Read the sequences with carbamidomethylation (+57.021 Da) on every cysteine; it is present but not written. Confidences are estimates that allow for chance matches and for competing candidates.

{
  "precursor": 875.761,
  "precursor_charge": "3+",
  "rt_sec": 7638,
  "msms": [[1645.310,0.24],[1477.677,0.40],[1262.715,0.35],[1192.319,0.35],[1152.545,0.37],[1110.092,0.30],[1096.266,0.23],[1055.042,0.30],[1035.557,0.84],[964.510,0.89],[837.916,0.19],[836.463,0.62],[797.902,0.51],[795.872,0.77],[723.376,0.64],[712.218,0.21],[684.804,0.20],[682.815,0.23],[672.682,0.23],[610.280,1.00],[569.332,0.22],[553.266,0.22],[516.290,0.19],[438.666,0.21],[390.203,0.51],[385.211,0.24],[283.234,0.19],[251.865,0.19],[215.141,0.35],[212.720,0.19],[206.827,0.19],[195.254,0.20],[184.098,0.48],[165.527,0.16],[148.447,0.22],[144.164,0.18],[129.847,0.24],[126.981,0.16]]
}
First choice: ITSTDPNADYGK[Succinyl]NLAQLLGYENK, 90%
Formula: C114H177N29O42; Monoisotopic mass: 2624.2606 Da; Explained intensity: 49%; Backbone bonds with an ion: 9 of 22; Taxon: Saccharomyces cerevisiae; Residues whose order the peaks leave open: I1-T2, S3-N13, E21-K23
What each peak is:
y(5) 610.280
y(8) 964.510
y(9) 1035.557
b(14)(2+) 795.872
y(6) 723.376
y(7) 836.463
y(3) 390.203
b(13) 1477.677
b(2) 215.141
b(4)-18 385.211
y(4) 553.266

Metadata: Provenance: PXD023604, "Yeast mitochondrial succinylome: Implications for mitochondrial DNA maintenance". The specimen is from Saccharomyces cerevisiae. The study maps lysine succinylation of proteins in purified mitochondria of Saccharomyces cerevisiae. Mitoplasts from wild type and an LSC1 deletion strain (succinyl-CoA ligase subunit) were analysed in biological triplicates, with anti-succinyllysine enrichment and a protein background aliquot. Digest: trypsin. For these measurements the instrument was LTQ Orbitrap Elite and fragmentation was done by HCD.